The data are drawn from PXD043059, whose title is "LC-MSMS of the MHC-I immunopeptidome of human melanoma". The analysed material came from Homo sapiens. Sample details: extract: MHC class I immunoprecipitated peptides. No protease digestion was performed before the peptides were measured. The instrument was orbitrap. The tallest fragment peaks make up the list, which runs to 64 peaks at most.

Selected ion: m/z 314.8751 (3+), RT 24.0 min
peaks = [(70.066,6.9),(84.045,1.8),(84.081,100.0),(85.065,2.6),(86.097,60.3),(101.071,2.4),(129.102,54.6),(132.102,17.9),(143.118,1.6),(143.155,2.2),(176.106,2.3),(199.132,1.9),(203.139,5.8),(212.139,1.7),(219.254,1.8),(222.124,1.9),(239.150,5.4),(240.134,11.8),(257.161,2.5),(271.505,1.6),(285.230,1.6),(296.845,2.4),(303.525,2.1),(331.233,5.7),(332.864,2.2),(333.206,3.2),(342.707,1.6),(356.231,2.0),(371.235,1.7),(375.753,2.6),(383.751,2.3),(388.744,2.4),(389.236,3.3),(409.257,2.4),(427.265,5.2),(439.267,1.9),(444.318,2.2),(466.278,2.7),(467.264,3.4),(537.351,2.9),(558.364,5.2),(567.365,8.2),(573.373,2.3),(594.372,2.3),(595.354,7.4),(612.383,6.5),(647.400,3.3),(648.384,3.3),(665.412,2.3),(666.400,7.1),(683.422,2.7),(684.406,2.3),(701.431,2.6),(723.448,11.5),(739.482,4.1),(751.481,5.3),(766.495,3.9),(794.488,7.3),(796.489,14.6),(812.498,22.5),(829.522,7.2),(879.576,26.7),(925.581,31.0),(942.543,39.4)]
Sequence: KQKGGLKAL
Reliability: confident, 99%
Mods: none; Calculated monoisotopic mass: 941.6022 Da; Precursor error: +1.3 ppm; Cleavages seen: 6 of 8; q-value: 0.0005; Protein match: Ras GTPase-activating-like protein IQGAP1 (IQGAP1, P46940); Position in protein: 953-961; Species: Homo sapiens; Neutral mass: 941.603 Da
Fragment matches: 84.045 (imm(Q-NH3)), 84.081 (imm(K-NH3)), 86.097 (imm(L/I)), 101.071 (imm(Q)), 132.102 (y1), 203.139 (y2), 239.150 (b2-H2O), 240.134 (b2-NH3), 257.161 (b2), 331.233 (y3), 356.231 (internal KGGL), 444.318 (y4), 558.364 (y6), 594.372 (b6-H2O), 595.354 (b6-NH3), 612.383 (b6), 723.448 (b7-NH3), 794.488 (b8-NH3)